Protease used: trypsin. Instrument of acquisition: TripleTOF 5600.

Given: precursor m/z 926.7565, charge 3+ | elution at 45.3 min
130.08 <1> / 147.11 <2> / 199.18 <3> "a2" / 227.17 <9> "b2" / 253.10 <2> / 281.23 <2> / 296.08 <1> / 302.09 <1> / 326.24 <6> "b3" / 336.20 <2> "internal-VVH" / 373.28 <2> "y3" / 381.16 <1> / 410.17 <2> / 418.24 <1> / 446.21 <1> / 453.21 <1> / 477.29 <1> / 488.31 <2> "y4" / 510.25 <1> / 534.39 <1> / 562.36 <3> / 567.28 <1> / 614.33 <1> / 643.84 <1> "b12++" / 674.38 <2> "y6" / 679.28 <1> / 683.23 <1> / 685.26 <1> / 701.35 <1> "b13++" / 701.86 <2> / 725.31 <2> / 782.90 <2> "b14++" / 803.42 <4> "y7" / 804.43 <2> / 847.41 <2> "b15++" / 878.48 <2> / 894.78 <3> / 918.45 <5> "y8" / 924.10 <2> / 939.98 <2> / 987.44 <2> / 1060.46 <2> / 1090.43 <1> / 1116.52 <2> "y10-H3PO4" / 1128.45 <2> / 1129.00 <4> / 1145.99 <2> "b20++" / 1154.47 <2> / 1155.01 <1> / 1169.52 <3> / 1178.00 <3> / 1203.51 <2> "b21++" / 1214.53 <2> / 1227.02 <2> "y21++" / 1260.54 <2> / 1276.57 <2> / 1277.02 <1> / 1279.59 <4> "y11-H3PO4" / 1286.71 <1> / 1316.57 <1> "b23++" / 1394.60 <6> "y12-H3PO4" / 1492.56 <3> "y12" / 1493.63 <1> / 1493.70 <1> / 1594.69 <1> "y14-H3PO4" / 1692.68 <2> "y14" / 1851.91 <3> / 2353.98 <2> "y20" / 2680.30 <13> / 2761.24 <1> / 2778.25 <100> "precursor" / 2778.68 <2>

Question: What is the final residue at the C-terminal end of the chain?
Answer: Lysine, K.

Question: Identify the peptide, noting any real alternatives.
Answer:
1. LLVVHDGQSHTVDYES(ph)DEGEDILK (confidence 0.99)

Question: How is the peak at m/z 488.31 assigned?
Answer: That peak, m/z 488.31, is y4: the last 4 residues (DILK), charge 1+.

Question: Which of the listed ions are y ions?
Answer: y3, y4, y6, y7, y8, y12, y14, y20 and y21.

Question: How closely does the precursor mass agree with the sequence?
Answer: The calculated m/z equals 926.7550; accordingly, the error equals +1.6 ppm.